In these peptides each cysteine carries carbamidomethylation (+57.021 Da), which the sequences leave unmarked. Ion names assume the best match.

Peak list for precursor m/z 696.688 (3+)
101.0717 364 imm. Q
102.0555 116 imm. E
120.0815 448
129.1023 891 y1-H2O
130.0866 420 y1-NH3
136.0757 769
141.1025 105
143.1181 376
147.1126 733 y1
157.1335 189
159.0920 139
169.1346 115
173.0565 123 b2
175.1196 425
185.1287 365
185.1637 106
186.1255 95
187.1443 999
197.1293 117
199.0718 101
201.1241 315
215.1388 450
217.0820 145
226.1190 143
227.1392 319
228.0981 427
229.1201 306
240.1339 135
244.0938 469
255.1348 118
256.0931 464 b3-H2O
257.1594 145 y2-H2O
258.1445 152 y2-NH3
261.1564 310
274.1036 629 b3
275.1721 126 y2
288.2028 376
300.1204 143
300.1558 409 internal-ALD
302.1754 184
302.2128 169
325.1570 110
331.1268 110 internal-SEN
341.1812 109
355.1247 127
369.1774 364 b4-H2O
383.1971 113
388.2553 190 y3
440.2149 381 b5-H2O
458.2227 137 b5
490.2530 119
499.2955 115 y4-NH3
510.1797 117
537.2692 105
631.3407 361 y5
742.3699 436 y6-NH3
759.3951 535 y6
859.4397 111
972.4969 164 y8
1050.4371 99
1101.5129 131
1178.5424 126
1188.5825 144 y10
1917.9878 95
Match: DGTIALDLTSENVQDQIQK
Estimated confidence: 99%
Close rivals: none
Calculated mass: 2087.0382 Da | Intensity explained: 44% | Backbone bonds with an ion: 10 of 18 | Protein: NAD(P)-binding domain-containing protein (PTTT1_LOCUS37925, A0A8J9X9U8) | Precursor neutral mass: 2087.042 Da | Order not fixed by the main ion series: D1-G2, I4-A5, L6-T9, S10-E11, N12-V13, D15-Q16

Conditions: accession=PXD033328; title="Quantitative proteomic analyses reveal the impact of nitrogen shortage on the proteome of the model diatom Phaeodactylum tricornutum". Organism of origin: Phaeodactylum tricornutum. Recorded for this sample: strain: Pt1 CCMP2561; material: cells; time: 7 days. The proteins underwent trypsin digestion. For these measurements the instrument was Q Exactive HF and fragmentation was done by HCD.